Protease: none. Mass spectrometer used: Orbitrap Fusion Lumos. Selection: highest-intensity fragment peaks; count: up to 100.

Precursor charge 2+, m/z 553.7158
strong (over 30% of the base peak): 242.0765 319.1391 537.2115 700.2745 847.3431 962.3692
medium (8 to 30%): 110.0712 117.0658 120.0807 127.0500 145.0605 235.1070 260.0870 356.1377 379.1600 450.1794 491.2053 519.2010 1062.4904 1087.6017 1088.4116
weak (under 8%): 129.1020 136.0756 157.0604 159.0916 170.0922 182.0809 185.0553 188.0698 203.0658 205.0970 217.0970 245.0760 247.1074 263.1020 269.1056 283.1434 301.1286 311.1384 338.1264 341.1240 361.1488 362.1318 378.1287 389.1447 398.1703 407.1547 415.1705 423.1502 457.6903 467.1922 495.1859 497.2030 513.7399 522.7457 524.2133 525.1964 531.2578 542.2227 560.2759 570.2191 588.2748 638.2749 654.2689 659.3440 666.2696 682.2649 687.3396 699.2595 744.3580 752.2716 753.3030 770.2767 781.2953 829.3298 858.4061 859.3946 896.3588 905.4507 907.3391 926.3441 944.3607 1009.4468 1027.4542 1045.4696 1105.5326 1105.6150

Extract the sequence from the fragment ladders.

Since the precursor at m/z 553.7158 has charge 2+, its neutral mass is 1105.417 Da.

The y series is read from the C-terminus and starts from water plus a proton (19.018):
y1 182.0809: +163.0631 = Y
y2 319.1391: +137.0582 = H
y3 450.1794: +131.0403 = M
y4 537.2115: +87.0321 = S
y5 700.2745: +163.0630 = Y
y6 847.3431: +147.0686 = F
y7 962.3692: +115.0261 = D
Delta (MH+ - last y): 144.06 = maybe G + S; order not shown

Reading the b ions from the N-terminus, with a proton (1.007) as the start:
b2 145.0605: +144.0532 = maybe G + S; order not shown
b3 260.0870: +115.0265 = D
b4 407.1547: +147.0677 = F
b5 570.2191: +163.0644 = Y

Sequence with mass gaps: [gap 144.0532]DFYSMHY.

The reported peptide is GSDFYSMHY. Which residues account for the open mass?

GS accounts for the 144.0532 gap (calc. 144.053).
The peptide's calculated mass is 1105.417 Da.

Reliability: near certain, 99%
Assigned peaks: 182.0809 -> y1+ +Y, 319.1391 -> y2+ +H, 450.1794 -> y3+ +M, 537.2115 -> y4+ +S, 700.2745 -> y5+ +Y, 847.3431 -> y6+ +F, 962.3692 -> y7+ +D, 145.0605 -> b2+ +GS, 260.0870 -> b3+ +D, 407.1547 -> b4+ +F, 570.2191 -> b5+ +Y, 301.1286 -> y2-H2O+, 519.2010 -> y4-H2O+, 682.2649 -> y5-H2O+, 829.3298 -> y6-H2O+, 415.1705 -> y6-H2O++, 944.3607 -> y7-H2O+, 127.0500 -> b2-H2O+, 242.0765 -> b3-H2O+, 389.1447 -> b4-H2O+, 770.2767 -> b7-H2O+, 907.3391 -> b8-H2O+, 117.0658 -> a2+, 379.1600 -> a4+, 542.2227 -> a5+, 185.0553 -> internal-SD-H2O, 203.0658 -> internal-SD, 235.1070 -> internal-DF-CO, 263.1020 -> internal-DF, 269.1056 -> internal-MH, 283.1434 -> internal-FY-CO, 311.1384 -> internal-FY, 338.1264 -> internal-SMH-H2O, 356.1377 -> internal-SMH, 398.1703 -> internal-FYS, 110.0712 -> immonium H, 120.0807 -> immonium F, 136.0756 -> immonium Y